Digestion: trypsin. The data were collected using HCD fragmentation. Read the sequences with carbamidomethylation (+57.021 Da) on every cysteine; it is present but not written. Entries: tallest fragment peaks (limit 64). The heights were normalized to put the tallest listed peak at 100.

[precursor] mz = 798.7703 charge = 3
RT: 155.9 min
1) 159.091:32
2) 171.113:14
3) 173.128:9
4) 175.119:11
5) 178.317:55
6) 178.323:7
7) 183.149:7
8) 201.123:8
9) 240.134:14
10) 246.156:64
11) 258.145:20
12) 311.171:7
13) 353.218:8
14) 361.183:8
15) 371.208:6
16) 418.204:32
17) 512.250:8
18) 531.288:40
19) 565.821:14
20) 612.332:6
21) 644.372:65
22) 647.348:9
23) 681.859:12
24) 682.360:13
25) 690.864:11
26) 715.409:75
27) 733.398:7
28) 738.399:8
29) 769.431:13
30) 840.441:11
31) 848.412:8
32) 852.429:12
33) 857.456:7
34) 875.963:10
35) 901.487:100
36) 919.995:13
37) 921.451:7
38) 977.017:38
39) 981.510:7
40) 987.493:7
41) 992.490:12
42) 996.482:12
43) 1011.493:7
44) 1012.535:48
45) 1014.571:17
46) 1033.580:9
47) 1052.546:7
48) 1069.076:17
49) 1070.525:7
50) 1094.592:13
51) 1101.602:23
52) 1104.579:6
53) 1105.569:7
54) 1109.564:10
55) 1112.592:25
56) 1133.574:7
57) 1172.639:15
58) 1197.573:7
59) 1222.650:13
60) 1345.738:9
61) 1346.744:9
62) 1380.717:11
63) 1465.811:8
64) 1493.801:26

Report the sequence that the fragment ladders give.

The precursor appears at m/z 798.7703 with charge 3+; its neutral mass is 2393.289 Da.

y series, read from the C-terminus, starting from water plus a proton (19.018):
y1 175.119: +156.101 = R
y2 246.156: +71.037 = A
y3 361.183: +115.027 = D
y4 418.204: +57.021 = G
y5 531.288: +113.084 = L/I
y6 644.372: +113.084 = L/I
y7 715.409: +71.037 = A
y8 901.487: +186.078 = W
y9 1014.571: +113.084 = L/I
y10 1101.602: +87.031 = S
y11 1172.639: +71.037 = A
Difference between MH+ and the last y ion: 1221.66 = a stretch that the mass alone does not identify

b series, read from the N-terminus, beginning at a proton (1.007):
b2 171.113: +170.106 = tentatively A + V, or G + L/I, order unknown
b3 258.145: +87.032 = S
b(n) 769.431: +511.286 = a stretch that the mass alone does not identify
b(n) 981.510: +212.079 = tentatively D + P, order unknown
b(n) 1094.592: +113.082 = L/I
b(n) 1222.650: +128.058 = Q
b(n) 1380.717: +158.067 = tentatively A + S, or G + T, order unknown
b(n) 1493.801: +113.084 = L/I

These steps get as far as <170.106>S<511.286><212.079>LQASLWALLGDAR, leaving the gaps open. I and L are not distinguished.

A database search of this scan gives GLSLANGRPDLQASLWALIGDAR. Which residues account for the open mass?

Gap 170.106 -> GL (170.106)
Gap 511.286 -> LANGR (511.287)
Gap 212.079 -> PD (212.080)
Whole peptide: calculated 2393.282 Da, measured 2393.289.

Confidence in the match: 0.99
Peak identities: 159.091 imm. W | 171.113 b2 | 173.128 internal LS-CO | 175.119 y1 | 201.123 internal LS | 240.134 b3-H2O | 246.156 y2 | 258.145 b3 | 353.218 b4-H2O | 361.183 y3 | 371.208 internal LWA | 418.204 y4 | 531.288 y5 | 644.372 y6 | 647.348 b13++ | 681.859 b14-H2O++ | 682.360 b14-H2O++ 13C | 690.864 b14++ | 715.409 y7 | 738.399 b15-H2O++ | 769.431 b8 | 840.441 b16++ | 875.963 b17++ | 901.487 y8 | 919.995 y17++ | 977.017 y18++ | 981.510 b10 | 1012.535 y19++ | 1014.571 y9 | 1069.076 y20++ | 1094.592 b11 | 1101.602 y10 | 1112.592 y21++ | 1172.639 y11 | 1222.650 b12 | 1380.717 b14 | 1465.811 a15 | 1493.801 b15